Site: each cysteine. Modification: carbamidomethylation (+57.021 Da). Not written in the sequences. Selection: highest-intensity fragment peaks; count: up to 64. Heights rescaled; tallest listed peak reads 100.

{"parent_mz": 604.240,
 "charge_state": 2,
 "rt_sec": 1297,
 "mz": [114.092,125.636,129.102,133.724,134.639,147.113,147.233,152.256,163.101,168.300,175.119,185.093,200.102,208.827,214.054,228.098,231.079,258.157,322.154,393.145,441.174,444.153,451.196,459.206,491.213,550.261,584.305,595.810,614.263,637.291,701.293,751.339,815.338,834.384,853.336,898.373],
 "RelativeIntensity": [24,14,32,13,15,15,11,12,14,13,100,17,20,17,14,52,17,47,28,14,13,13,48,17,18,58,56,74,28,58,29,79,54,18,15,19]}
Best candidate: SGTM[Oxidation]NSYEM[Oxidation]R
ID confidence: near certain, 99%
Modified residues: oxidation on M4 and oxidation on M9 | Molecular formula: C46H74N14O20S2 | Calculated mass: 1206.4645 Da | Matched intensity: 57% | Cleavages seen: 6 of 9 | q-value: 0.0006 | From protein: Calpain-2 catalytic subunit (CAPN2, P17655) | Residues: 619-628 | Stretches of unproven order: S1-M4
Ions assigned: 175.119 = y1, 228.098 = b3-H2O, 258.157 = y2-CH4SO, 322.154 = y2, 393.145 = b4, 451.196 = y3, 550.261 = y4-CH4SO, 614.263 = y4, 637.291 = y5-CH4SO, 701.293 = y5, 751.339 = y6-CH4SO, 815.338 = y6, 898.373 = y7-CH4SO

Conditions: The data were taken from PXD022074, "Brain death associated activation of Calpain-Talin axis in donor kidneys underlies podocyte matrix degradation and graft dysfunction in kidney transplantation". Organism: Homo sapiens. Conditions of this sample: run type: fraction series; material: kidney cortex biopsy, pooled; fraction: gel slice 10. For digestion, trypsin was used. Measurements were performed with Q Exactive HF as the instrument.